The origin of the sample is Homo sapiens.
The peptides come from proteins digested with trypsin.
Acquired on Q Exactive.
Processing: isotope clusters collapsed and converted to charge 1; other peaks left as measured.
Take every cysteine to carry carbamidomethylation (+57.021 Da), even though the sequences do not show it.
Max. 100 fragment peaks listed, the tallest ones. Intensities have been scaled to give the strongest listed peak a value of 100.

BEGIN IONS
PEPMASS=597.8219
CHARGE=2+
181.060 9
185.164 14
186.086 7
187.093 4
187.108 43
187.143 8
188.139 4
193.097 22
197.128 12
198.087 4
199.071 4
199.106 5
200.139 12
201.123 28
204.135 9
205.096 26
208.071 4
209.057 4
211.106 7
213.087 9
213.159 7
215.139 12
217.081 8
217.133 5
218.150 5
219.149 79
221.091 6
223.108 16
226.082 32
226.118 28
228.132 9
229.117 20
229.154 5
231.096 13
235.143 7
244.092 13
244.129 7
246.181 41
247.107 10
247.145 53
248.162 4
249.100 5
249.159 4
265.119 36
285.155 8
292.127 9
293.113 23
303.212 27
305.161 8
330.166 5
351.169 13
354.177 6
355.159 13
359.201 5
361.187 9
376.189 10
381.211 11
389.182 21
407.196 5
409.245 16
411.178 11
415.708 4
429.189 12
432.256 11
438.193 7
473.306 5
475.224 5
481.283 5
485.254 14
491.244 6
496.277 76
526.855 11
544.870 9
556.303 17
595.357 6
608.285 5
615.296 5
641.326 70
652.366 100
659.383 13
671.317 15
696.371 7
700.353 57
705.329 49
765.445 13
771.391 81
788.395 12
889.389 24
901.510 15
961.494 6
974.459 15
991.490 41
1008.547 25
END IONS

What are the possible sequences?
SVENLGVSYVK, 99%

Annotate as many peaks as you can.
b(2) 187.108, internal GVS-H2O 226.118, y(2)-NH3 229.154, internal GVS 244.129, y(2) 246.181, internal NLG 285.155, y(3) 409.245, y(4) 496.277, y(6) 652.366, y(7) 765.445